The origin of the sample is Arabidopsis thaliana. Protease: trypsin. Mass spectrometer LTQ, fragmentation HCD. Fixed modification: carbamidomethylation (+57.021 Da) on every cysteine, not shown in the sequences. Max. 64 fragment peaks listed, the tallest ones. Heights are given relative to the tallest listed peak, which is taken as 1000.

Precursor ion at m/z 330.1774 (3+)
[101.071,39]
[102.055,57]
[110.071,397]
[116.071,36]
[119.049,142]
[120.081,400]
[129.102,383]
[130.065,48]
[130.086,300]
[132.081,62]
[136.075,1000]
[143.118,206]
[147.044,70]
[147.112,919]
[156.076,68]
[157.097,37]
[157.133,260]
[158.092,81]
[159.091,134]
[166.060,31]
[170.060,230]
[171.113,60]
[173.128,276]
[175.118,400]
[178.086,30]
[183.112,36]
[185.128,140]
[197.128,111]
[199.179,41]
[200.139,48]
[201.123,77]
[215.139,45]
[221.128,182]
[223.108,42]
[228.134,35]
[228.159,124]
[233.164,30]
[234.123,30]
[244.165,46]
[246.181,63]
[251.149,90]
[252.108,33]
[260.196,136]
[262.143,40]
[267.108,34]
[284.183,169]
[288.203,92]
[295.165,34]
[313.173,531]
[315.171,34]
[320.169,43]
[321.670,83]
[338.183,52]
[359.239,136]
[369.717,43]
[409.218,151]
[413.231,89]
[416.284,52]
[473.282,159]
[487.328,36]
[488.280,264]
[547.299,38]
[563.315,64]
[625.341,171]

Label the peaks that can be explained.
175.118 -> y1 +R, 288.203 -> y2 +I, 359.239 -> y3 +A, 488.280 -> y4 +E, 625.341 -> y5 +H, 313.173 -> y5++, 369.717 -> y6++ +L, 413.231 -> y7++ +S, 158.092 -> y1-NH3, 223.108 -> a2, 320.169 -> int(SLH-H2O), 338.183 -> int(SLH), 102.055 -> imm. E, 110.071 -> imm. H, 136.075 -> imm. Y

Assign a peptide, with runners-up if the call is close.
- YSLHEAIR, high